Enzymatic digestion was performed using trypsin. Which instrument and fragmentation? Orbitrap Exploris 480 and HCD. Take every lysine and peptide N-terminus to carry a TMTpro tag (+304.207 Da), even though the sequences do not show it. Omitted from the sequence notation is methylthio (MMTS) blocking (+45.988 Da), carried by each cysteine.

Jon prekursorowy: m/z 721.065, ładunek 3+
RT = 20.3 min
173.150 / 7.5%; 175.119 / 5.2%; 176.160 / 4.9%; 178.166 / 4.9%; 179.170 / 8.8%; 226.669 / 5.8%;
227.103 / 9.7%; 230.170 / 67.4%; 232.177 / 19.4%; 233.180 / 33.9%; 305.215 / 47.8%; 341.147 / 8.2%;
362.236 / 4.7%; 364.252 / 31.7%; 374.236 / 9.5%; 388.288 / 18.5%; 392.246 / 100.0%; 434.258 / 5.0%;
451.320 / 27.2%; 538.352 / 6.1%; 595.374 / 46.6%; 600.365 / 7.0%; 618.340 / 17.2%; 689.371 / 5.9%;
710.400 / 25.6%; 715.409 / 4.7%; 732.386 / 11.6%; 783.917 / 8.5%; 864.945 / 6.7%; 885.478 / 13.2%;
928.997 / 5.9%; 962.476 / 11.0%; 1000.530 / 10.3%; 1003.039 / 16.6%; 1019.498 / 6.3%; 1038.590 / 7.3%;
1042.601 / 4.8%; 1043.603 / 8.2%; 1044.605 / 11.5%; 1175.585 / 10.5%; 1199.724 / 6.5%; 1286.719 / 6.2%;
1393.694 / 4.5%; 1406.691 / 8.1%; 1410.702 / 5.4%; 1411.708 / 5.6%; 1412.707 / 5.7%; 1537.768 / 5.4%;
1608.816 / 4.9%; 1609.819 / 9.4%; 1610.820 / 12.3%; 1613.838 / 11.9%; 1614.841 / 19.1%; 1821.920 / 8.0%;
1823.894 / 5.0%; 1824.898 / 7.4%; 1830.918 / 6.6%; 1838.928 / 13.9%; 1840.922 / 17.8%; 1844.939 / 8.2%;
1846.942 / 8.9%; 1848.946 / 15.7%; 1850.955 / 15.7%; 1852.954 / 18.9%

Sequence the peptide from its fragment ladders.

The precursor ion (m/z 721.065, charge 3+) has a neutral mass of 2160.173 Da.

y series from the C-terminal end, starting value H2O + H+ (19.018):
y1 451.320: +432.302 = K(+304.21)
y2 538.352: +87.032 = S
y3 595.374: +57.022 = G
y4 710.400: +115.026 = D
y6 1199.724: +489.324 = perhaps G + K(+304.21) (order unknown)
Delta mass, final y ion to intact peptide (MH+): 961.46 = a gap (residues unknown)

b series, read from the N-terminus, beginning at a proton (1.007):
b1 392.246: +391.239 = S with the terminal +304.21
b3 618.340: +226.094 = perhaps E + P (order unknown)
b4 732.386: +114.046 = N
b6 962.476: +230.090 = perhaps E + T, or M + V (order unknown)
b7 1019.498: +57.022 = G

Across the two ladders, b 1019.498 to the complement of y 710.400: 432.29 = K(+304.21)

Together the steps give S[gap 226.094]N[gap 230.090]GKDGSK, with each open stretch written as its mass.

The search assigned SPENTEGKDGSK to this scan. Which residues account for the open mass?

Gap 226.094 -> PE (226.095)
Gap 230.090 -> TE (230.090)
Calculated mass 2160.184 Da; observed 2160.173 Da.

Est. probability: 99%
Assignments:
m/z 451.320: y1
m/z 538.352: y2
m/z 595.374: y3
m/z 710.400: y4
m/z 1199.724: y6
m/z 600.365: y6^2+
m/z 715.409: y8^2+
m/z 885.478: y11^2+
m/z 392.246: b1
m/z 618.340: b3
m/z 732.386: b4
m/z 962.476: b6
m/z 1019.498: b7
m/z 783.917: b9^2+
m/z 364.252: a1
m/z 341.147: PEN internal
m/z 305.215: whole tag